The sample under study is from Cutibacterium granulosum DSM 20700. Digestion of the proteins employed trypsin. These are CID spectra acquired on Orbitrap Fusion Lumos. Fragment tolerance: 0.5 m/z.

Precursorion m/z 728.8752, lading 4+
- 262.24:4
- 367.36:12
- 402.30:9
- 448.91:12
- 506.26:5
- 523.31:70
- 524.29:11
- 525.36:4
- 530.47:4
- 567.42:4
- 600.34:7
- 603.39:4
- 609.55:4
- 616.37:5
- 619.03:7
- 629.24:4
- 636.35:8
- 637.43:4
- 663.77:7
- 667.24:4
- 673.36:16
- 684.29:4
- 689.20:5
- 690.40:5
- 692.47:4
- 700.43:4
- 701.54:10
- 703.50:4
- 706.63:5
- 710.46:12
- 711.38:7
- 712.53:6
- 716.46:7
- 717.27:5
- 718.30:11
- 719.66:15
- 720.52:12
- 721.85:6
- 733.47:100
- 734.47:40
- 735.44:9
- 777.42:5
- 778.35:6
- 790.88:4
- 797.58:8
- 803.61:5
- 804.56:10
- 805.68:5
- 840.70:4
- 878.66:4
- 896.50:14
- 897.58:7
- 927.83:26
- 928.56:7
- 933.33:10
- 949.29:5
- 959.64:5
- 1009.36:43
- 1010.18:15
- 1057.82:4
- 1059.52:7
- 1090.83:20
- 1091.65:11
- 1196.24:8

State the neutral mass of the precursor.
2911.472 Da, obtained as 4 × (m/z − 1.00728).

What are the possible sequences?
DRFVTALKEEHQVGSGVYYPIPNHR, probability 99%

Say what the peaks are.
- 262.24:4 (n/a)
- 367.36:12 (y6++)
- 402.30:9 (b7++ or b3-NH3)
- 448.91:12 (y7++)
- 506.26:5 (y4-NH3)
- 523.31:70 (y4)
- 524.29:11 (y4 13C)
- 525.36:4 (n/a)
- 530.47:4 (n/a)
- 567.42:4 (n/a)
- 600.34:7 (n/a)
- 603.39:4 (n/a)
- 609.55:4 (n/a)
- 616.37:5 (n/a)
- 619.03:7 (n/a)
- 629.24:4 (n/a)
- 636.35:8 (y5)
- 637.43:4 (n/a)
- 663.77:7 (n/a)
- 667.24:4 (n/a)
- 673.36:16 (b6-NH3 or b18+++)
- 684.29:4 (n/a)
- 689.20:5 (n/a)
- 690.40:5 (b6)
- 692.47:4 (n/a)
- 700.43:4 (n/a)
- 701.54:10 (n/a)
- 703.50:4 (n/a)
- 706.63:5 (n/a)
- 710.46:12 (n/a)
- 711.38:7 (n/a)
- 712.53:6 (n/a)
- 716.46:7 (y6-NH3)
- 717.27:5 (n/a)
- 718.30:11 (n/a)
- 719.66:15 (n/a)
- 720.52:12 (n/a)
- 721.85:6 (n/a)
- 733.47:100 (y6)
- 734.47:40 (y6 13C)
- 735.44:9 (n/a)
- 777.42:5 (b13++)
- 778.35:6 (n/a)
- 790.88:4 (n/a)
- 797.58:8 (n/a)
- 803.61:5 (b7)
- 804.56:10 (n/a)
- 805.68:5 (n/a)
- 840.70:4 (n/a)
- 878.66:4 (n/a)
- 896.50:14 (y7)
- 897.58:7 (y7 13C)
- 927.83:26 (b17++)
- 928.56:7 (n/a)
- 933.33:10 (y24+++)
- 949.29:5 (n/a)
- 959.64:5 (n/a)
- 1009.36:43 (b18++)
- 1010.18:15 (n/a)
- 1057.82:4 (n/a)
- 1059.52:7 (y8)
- 1090.83:20 (b19++)
- 1091.65:11 (n/a)
- 1196.24:8 (n/a)

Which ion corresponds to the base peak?
The signal at m/z 733.47 corresponds to y6, namely the last 6 residues (PIPNHR), charge 1+.

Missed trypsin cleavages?
n = 2; after R2 and K8.

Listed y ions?
y4, y5, y6, y7, y8 and y24.